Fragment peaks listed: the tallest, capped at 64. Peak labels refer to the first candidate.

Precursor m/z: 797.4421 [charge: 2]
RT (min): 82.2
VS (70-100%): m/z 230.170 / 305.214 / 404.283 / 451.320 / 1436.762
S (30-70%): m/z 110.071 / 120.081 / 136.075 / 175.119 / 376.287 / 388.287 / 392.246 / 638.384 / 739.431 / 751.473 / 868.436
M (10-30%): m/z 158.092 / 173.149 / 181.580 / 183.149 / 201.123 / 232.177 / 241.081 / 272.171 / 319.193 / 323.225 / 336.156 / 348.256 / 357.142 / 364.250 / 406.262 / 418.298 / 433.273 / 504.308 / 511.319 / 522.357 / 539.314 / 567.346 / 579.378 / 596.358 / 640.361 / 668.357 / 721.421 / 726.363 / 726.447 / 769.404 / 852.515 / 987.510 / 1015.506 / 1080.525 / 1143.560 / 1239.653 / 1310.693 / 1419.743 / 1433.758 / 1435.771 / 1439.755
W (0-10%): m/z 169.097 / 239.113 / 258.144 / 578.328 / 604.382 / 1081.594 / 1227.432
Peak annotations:
y1 451.320
y2 579.378
y3 726.447
b1 392.246
b2 539.314
b3 668.357
b5 868.436
b6 1015.506
b7 1143.560
a1 364.250
a2 511.319
a3 640.361
a6 987.510
immonium F 120.081
tag ion 305.214
Best match: (tmtpro)-SFEEAFQK(tmtpro)
Confidence: 0.99
Modified residues: a TMTpro tag on the N-terminus and a TMTpro tag on K8 | Chemical formula: C61[13C]14H114N12[15N]4O21 | Theoretical neutral mass: 1592.8696 Da | Precursor mass error: +0.1 ppm | Matched intensity: 31% | Cleavages seen: 6 of 7 | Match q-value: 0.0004 | From protein: Multifunctional protein CAD (Cad, B2RQC6) | Protein's organism: Mus musculus

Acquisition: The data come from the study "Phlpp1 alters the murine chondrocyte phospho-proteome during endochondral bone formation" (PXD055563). This one is from Mus musculus. Conditions of this sample: material: chondrocytes; extract: total protein (unenriched); fraction: 06. For digestion, trypsin was used. Source instrument: Orbitrap Fusion Lumos.